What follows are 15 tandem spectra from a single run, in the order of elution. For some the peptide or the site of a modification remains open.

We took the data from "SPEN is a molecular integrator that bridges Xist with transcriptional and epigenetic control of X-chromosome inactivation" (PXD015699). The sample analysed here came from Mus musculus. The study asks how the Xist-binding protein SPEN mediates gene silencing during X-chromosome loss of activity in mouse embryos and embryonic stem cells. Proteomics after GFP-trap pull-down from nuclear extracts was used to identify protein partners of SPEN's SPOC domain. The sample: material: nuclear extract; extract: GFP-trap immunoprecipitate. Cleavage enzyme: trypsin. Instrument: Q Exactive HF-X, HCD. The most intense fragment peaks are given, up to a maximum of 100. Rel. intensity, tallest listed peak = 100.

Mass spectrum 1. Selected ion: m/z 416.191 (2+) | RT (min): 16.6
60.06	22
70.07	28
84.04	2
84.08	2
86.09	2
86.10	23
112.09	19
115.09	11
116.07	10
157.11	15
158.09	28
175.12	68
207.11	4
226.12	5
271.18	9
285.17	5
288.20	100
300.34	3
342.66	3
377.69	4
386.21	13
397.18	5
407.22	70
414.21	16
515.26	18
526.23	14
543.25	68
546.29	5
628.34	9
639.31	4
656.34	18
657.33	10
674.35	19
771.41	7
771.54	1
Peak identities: nothing assigned
Proposed peptide: no reliable match

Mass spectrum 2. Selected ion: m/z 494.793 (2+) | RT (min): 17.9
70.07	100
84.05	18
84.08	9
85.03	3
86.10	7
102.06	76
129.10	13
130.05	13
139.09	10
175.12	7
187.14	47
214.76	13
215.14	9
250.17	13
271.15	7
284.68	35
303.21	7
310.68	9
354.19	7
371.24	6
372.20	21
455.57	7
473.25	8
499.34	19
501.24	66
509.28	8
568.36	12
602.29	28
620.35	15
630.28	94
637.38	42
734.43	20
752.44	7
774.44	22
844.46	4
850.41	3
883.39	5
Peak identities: nothing assigned
Proposed peptide: no reliable match

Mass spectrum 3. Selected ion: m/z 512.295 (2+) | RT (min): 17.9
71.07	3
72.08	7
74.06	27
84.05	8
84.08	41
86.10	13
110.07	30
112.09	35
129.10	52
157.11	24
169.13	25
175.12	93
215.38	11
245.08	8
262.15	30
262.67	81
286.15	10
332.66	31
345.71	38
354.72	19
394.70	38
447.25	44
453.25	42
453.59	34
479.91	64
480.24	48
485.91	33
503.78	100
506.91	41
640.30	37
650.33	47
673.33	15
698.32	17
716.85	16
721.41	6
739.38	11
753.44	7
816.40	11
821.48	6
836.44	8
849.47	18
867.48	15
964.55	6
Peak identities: y1+ 175.12, y6+ 753.44, y7+ 867.48, b6+ 721.41, b7+ 849.47, y1-H2O+ 157.11, y2-NH3+ 286.15, a7+ 821.48, parent-NH3++ 503.78, Q-NH3 immonium 84.05, L/I immonium 86.10, H immonium 110.07, R-NH3 immonium 112.09
Proposed peptide: RNIHSLQR
Match probability: 80%
Lower-ranked matches: none

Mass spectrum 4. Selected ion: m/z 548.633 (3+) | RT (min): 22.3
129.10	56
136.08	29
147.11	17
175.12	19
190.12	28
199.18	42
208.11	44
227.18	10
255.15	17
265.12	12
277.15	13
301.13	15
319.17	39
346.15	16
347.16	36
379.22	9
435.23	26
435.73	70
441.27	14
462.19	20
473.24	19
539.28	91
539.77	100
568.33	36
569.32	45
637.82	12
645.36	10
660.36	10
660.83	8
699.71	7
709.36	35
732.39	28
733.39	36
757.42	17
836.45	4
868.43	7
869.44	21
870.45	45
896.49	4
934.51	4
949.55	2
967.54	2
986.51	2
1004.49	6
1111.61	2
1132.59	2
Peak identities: y1+ 147.11, y6+ 645.36, y9+ 1004.49, y10+ 1132.59, y12++ 660.83, y13++ 709.36, y13+++ 473.24, b2+ 227.18, y1-H2O+ 129.10, a2+ 199.18
Proposed peptide: IIPSTKEETPSKEGK
Match probability: 90%
Lower-ranked matches: none
Elemental formula: C71H122N18O26

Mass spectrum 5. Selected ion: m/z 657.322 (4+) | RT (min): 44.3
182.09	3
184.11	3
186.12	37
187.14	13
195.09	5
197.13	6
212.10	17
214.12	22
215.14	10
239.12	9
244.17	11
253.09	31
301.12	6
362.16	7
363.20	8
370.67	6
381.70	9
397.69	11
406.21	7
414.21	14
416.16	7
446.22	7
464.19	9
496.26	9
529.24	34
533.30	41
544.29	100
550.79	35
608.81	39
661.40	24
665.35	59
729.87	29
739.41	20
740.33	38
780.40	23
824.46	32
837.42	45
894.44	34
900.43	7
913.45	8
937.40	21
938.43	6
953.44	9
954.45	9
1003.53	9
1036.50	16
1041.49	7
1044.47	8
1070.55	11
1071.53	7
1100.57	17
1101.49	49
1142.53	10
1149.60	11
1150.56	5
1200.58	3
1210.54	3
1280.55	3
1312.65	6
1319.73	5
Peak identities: y6++ 381.70, y7++ 446.22, y9++ 544.29, y9+++ 363.20, y10++ 608.81, y10+++ 406.21, y11++ 665.35, y12++ 729.87, y13++ 780.40, y15++ 837.42, y16++ 894.44, b3+ 414.21, b4+ 529.24, b6+ 740.33, b6++ 370.67, b8+ 953.44, b6-NH3++ 362.16, b12-NH3+ 1280.55, int PN-CO 184.11, int NV-CO 186.12, int PV 197.13, int PN 212.10, int NV 214.12, int HD 253.09, int YHD 416.16, int HDPN 464.19, b8+ iso1 954.45
Proposed peptide: LYHDPNVNGGTELEPVEGNPYRR
Match probability: 99%
Lower-ranked matches: none
Elemental formula: C114H172N34O38

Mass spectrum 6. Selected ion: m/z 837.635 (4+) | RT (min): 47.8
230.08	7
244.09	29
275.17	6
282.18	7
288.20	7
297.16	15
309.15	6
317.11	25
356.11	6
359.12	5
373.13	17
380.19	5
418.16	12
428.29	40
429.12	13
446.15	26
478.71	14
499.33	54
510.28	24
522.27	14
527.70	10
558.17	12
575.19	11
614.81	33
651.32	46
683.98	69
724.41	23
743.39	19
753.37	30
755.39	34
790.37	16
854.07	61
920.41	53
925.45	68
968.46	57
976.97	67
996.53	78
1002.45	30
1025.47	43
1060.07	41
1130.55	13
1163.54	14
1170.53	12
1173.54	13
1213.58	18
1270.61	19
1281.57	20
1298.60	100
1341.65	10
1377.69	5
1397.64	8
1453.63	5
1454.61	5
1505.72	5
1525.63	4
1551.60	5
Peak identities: nothing assigned
Proposed peptide: unassigned

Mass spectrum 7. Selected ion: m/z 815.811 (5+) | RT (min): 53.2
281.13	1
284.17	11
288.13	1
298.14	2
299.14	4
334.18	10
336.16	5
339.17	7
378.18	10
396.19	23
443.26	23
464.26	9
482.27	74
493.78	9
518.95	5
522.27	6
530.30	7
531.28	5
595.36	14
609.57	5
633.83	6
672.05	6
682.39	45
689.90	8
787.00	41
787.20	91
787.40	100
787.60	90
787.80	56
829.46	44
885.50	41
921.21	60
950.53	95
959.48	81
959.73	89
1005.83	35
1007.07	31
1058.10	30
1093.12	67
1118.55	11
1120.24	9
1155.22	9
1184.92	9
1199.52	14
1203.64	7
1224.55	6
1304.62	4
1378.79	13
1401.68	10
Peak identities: nothing assigned
Proposed peptide: no confident match

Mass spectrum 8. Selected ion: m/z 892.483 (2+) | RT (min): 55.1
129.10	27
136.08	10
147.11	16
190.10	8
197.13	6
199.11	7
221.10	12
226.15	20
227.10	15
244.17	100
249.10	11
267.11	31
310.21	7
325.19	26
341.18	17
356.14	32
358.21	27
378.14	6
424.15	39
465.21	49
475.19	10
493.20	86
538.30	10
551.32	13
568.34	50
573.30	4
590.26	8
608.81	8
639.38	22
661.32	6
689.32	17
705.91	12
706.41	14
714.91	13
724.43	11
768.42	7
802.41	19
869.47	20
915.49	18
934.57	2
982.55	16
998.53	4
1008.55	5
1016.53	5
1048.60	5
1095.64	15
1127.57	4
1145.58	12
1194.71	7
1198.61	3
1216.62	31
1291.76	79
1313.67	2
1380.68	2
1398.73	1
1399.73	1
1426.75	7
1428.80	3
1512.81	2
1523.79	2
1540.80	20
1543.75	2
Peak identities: nothing assigned
Proposed peptide: no confident match

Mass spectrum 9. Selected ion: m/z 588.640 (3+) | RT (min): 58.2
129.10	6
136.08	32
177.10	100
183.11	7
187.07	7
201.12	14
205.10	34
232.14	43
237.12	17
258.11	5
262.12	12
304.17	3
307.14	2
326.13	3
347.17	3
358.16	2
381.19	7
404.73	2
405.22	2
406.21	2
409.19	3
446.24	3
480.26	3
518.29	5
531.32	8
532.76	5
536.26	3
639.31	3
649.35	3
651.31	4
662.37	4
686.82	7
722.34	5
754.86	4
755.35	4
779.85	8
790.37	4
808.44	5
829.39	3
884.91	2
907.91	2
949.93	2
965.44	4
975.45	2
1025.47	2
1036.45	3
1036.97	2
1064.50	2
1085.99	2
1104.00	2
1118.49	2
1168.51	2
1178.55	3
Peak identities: b5+ 536.26, b6+ 649.35, b9+ 965.44, b10+ 1064.50, b10++ 532.76, b11+ 1178.55, b12++ 639.31
Proposed peptide: HVQNGLDSNVNVQGAVL
Match probability: 90%
Lower-ranked matches: none
Elemental formula: C74H122N24O26

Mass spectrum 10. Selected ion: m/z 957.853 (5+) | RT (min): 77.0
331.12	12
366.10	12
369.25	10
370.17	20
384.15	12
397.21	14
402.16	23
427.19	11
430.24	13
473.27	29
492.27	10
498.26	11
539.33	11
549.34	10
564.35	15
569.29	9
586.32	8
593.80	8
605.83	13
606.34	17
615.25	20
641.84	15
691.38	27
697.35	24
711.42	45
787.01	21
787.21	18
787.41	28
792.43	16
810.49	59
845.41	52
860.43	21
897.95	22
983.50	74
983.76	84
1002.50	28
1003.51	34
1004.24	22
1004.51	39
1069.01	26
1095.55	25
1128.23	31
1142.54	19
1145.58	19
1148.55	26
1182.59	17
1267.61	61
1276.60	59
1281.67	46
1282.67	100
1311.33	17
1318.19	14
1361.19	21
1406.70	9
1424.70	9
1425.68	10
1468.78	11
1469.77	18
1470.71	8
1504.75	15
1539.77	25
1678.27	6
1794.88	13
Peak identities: nothing assigned
Proposed peptide: no peptide assigned

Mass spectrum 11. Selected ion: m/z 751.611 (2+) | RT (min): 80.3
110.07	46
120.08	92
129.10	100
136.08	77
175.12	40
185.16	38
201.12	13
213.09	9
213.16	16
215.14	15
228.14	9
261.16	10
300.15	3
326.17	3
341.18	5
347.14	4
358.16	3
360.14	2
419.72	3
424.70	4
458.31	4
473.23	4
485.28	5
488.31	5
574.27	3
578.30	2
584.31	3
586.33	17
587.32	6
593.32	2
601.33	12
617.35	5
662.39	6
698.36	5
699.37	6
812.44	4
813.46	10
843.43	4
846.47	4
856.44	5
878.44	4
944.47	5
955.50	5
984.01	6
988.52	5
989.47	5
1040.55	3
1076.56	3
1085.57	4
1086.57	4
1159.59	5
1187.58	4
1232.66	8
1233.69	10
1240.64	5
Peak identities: nothing assigned
Proposed peptide: unidentified

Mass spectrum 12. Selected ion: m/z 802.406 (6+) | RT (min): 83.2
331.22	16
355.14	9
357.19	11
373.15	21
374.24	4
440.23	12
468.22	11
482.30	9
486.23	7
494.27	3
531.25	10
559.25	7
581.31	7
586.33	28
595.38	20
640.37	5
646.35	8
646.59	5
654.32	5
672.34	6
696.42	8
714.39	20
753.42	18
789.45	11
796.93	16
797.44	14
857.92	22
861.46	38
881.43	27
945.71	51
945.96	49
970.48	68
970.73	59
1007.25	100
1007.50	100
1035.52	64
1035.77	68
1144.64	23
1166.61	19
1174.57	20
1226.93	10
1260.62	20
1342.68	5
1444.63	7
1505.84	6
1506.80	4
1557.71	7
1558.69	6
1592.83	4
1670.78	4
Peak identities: nothing assigned
Proposed peptide: no confident match

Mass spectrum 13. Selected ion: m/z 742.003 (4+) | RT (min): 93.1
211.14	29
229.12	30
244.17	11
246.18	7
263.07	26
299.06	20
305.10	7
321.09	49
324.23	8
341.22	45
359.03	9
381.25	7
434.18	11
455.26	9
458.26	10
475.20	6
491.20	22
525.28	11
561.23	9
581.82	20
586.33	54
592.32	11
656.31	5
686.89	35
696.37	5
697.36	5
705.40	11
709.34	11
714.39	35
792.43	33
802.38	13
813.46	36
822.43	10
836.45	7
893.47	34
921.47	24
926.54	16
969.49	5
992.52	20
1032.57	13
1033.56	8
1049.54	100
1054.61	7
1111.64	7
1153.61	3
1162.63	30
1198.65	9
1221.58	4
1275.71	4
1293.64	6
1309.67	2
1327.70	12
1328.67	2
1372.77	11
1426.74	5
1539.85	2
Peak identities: nothing assigned
Proposed peptide: not identified

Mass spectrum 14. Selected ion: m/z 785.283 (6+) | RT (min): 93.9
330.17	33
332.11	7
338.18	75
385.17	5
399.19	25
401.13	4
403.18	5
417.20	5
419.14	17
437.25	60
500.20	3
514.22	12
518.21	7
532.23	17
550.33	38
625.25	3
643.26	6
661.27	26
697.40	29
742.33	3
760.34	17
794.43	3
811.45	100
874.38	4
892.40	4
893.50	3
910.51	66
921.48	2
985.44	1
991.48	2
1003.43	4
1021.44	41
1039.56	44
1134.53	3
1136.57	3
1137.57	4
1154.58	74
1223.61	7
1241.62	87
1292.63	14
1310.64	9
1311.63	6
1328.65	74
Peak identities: nothing assigned
Proposed peptide: none found

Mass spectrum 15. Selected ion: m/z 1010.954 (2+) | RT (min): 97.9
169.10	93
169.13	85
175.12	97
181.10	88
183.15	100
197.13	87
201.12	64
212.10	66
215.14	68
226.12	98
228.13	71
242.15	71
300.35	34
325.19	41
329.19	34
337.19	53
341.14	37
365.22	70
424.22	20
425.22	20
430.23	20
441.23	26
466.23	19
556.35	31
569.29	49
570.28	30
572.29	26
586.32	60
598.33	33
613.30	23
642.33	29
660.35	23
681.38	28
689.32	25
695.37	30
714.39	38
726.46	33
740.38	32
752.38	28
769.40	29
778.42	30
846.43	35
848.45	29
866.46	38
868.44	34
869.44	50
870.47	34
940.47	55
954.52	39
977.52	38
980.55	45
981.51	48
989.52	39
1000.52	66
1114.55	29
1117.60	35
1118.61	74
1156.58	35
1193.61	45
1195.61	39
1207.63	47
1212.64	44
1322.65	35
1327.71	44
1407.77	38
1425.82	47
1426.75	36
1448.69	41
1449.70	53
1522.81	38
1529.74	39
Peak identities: nothing assigned
Proposed peptide: unidentified